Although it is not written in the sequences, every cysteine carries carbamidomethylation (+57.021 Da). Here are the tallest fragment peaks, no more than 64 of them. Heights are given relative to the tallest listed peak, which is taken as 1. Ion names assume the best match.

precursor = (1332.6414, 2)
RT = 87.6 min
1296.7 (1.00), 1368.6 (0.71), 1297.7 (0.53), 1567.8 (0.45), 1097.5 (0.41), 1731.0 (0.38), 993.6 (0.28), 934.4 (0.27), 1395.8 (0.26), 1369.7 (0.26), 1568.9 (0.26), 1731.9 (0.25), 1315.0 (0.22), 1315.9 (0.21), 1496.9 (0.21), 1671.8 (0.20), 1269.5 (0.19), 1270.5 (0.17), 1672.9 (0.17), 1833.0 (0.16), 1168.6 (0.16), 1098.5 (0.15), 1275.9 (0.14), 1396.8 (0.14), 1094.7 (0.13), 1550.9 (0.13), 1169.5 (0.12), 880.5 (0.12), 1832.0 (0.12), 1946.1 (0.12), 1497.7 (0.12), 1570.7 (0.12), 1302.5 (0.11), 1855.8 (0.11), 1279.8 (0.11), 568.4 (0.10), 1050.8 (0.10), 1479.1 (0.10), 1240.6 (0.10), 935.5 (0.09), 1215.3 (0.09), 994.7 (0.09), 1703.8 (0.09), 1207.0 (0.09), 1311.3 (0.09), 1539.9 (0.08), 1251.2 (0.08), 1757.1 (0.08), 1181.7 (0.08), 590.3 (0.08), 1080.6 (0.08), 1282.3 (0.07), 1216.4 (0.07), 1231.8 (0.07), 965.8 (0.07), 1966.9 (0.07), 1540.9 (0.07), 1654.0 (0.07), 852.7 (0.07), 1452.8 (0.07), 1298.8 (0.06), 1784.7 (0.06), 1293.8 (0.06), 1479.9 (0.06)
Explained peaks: 568.4 (b5+) | 590.3 (y6+) | 852.7 (a8+) | 880.5 (b8+) | 934.4 (y9+) | 935.5 (y9+ isotope) | 965.8 (a9+) | 993.6 (b9+) | 994.7 (b9+ isotope) | 1080.6 (y10-NH3+) | 1094.7 (b10+) | 1097.5 (y10+) | 1098.5 (y10+ isotope) | 1168.6 (y11+) | 1169.5 (y11+ isotope) | 1181.7 (b11+) | 1269.5 (y12+) | 1270.5 (y12+ isotope) | 1275.9 (y24++) | 1296.7 (b12+) | 1297.7 (b12+ isotope) | 1368.6 (y13+) | 1369.7 (y13+ isotope) | 1395.8 (b13+) | 1396.8 (b13+ isotope) | 1496.9 (b14+) | 1539.9 (a15+) | 1550.9 (b15-NH3+) | 1567.8 (b15+) | 1568.9 (b15+ isotope) | 1570.7 (y15+) | 1671.8 (y16+) | 1672.9 (y16+ isotope) | 1731.0 (b16+) | 1731.9 (b16+ isotope) | 1832.0 (b17+) | 1833.0 (b17+ isotope) | 1855.8 (y18+) | 1946.1 (b18+) | 1966.9 (y19-NH3+)
Top hit: NARPEIQALTSDVTAYTNEEDGAAK, probability 99%
Modified residues: none
Calculated monoisotopic mass: 2663.2675 Da
Precursor error: +0.3 ppm
Intensity explained: 79%
Bonds covered: 15 of 24
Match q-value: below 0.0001
Species: Staphylococcus aureus
Precursor neutral mass: 2663.268 Da
Residues the ladder does not order: A2-E5, I6-Q7, E20-K25

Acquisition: The sample was sourced from Staphylococcus aureus subsp. aureus str. Newman. Sample conditions: strain: Newman; material: cells; medium: chemically defined medium without methionine; treatment: methionine addition after methionine deprivation; dose: 10 mM methionine; time: 60 min after methionine addition; method: Orbitrap Elite, label-free. Digestion was done with trypsin. Acquired with CID fragmentation. The fragment scans are low resolution (about ±0.5 m/z).